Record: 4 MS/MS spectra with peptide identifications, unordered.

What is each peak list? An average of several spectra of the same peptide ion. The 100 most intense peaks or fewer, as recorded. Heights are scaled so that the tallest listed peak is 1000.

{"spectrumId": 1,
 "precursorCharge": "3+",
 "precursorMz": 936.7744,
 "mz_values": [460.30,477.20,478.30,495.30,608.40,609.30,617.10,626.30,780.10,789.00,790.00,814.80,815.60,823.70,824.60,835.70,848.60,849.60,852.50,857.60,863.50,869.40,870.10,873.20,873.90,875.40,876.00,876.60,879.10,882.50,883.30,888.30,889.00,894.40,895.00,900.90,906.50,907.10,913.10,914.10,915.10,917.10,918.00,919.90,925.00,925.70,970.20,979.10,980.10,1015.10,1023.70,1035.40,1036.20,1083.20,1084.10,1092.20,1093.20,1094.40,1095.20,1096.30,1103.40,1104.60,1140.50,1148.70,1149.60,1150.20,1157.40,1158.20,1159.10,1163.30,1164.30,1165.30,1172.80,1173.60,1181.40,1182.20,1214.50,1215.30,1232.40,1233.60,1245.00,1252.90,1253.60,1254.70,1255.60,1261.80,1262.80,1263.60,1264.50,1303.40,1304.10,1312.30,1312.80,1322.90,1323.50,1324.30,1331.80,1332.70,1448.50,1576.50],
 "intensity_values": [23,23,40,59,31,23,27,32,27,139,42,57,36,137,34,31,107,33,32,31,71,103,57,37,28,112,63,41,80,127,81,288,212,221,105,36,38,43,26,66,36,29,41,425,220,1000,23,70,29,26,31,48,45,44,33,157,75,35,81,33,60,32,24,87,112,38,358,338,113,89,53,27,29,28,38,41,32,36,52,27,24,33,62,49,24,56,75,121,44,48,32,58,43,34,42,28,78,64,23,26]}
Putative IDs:
* GKTC(cam)GVC(cam)GNNDREKHNELLMPNHK (99%)
Peaks accounted for:
y4: 495.30
y5: 626.30
b14(2+): 789.00
y13(2+): 823.70
b15-18(2+): 848.60
y7: 852.50
y22-18(3+) or y22-17(3+): 869.40
y22(3+): 875.40
b23(3+): 888.30
y17(2+): 1023.70
b19(2+): 1092.20
b20-18(2+): 1148.70
b20(2+): 1157.40
b11: 1163.30
b11+i: 1164.30
b13: 1448.50

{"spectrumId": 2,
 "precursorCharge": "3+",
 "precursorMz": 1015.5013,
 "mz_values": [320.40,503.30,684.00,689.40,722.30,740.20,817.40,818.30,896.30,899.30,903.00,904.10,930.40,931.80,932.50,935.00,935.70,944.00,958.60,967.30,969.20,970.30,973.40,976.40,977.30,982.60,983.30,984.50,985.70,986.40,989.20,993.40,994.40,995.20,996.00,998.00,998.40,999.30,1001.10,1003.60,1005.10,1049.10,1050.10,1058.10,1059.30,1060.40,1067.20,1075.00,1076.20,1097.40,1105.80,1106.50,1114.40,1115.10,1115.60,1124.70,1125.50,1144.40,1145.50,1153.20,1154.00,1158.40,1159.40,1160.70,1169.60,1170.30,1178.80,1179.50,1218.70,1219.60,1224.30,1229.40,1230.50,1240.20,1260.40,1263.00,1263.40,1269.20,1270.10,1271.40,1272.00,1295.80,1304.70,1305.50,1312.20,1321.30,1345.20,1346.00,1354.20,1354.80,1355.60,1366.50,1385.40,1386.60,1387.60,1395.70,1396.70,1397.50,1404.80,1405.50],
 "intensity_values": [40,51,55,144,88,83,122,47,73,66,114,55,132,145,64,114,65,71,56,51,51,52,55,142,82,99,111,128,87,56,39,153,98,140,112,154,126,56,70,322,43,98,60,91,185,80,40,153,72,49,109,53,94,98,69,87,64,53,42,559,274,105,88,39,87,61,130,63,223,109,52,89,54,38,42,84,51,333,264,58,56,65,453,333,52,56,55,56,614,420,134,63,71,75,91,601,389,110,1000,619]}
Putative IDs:
* VHTVATMGVNTEYFQHAVEIQGEVQTR (99%)
Peaks accounted for:
y4: 503.30
y6: 689.40
b7-18: 722.30
b7: 740.20
y7: 817.40
y7+i: 818.30
b9: 896.30
y15(2+): 903.00
y8: 930.40
b17-18(2+): 935.00
b17(2+): 944.00
y16(2+): 967.30
b18-18(2+): 984.50
b18(2+) or b10-17: 993.40
b19-18(2+): 1049.10
b19(2+): 1058.10
y9: 1059.30
y9+i: 1060.40
y18(2+): 1075.00
b20(2+): 1114.40
y19(2+): 1124.70
y20(2+): 1153.20
y10: 1158.40
y10+i: 1159.40
b21-18(2+): 1169.60
b21(2+): 1178.80
y21(2+): 1218.70
y11: 1229.40
y11+i: 1230.50
y22(2+): 1269.20
y23(2+): 1304.70
b24(2+): 1321.30
y24(2+): 1354.20
y12: 1366.50
y25-18(2+): 1395.70
y25(2+): 1404.80

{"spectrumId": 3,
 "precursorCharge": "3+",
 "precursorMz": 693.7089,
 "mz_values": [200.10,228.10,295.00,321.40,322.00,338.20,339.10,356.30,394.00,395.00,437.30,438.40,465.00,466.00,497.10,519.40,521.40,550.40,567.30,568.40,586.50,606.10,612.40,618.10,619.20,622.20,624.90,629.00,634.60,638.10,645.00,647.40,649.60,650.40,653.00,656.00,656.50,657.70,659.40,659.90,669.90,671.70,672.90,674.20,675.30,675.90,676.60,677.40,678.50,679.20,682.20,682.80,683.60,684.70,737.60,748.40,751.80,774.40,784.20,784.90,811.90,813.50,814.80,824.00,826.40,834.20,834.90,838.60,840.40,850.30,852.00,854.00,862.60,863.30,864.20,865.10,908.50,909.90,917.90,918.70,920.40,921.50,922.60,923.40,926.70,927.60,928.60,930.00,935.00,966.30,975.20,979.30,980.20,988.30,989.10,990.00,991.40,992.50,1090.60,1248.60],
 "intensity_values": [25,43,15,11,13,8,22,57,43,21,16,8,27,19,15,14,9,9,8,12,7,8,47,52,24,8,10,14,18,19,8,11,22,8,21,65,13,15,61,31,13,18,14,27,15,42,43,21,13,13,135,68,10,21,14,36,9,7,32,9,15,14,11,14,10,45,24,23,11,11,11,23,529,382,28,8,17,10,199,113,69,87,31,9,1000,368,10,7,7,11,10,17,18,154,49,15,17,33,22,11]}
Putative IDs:
* NLQGTAFVLFGVVVDDEKK (99%)
Peaks accounted for:
a2: 200.10
b2: 228.10
b3-17: 339.10
b3: 356.30
y15(2+): 834.20
b16(2+): 838.60
y16(2+): 862.60
y17-18(2+) or y17-17(2+): 917.90
y17(2+): 926.70
y9: 988.30

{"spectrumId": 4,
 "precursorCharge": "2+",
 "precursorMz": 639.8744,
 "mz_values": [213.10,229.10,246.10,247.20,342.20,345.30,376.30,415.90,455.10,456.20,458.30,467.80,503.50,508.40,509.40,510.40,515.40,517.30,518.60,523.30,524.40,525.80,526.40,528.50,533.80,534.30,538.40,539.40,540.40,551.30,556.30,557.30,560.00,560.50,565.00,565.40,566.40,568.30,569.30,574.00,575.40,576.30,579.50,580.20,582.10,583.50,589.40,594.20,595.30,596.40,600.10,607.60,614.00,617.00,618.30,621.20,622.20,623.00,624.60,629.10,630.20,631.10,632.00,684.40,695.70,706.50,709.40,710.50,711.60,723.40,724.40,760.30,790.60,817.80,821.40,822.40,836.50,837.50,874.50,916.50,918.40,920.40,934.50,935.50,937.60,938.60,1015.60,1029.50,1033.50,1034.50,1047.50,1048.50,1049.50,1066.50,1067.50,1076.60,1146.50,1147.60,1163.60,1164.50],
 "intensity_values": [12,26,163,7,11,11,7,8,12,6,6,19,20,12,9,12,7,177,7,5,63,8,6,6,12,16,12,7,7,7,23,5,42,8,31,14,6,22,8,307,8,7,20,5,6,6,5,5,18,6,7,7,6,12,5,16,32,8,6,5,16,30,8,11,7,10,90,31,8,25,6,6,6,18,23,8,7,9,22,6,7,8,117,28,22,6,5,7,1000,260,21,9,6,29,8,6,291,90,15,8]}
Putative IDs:
* IVETLQHIVLN (99%)
Peaks accounted for:
y2-17: 229.10
y2: 246.10
b9(2+): 517.30
b5: 556.30
b5+i: 557.30
b10(2+): 574.00
y6: 723.40
y6+i: 724.40
b7: 821.40
b7+i: 822.40
b8: 934.50
b8+i: 935.50
y8: 937.60
y8+i: 938.60
b9: 1033.50
b9+i: 1034.50
y9: 1066.50
y9+i: 1067.50
b10: 1146.50

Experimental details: Species sampled: Gallus gallus. Dissociation method: CID. MS2 resolution: low (0.5 m/z tolerance).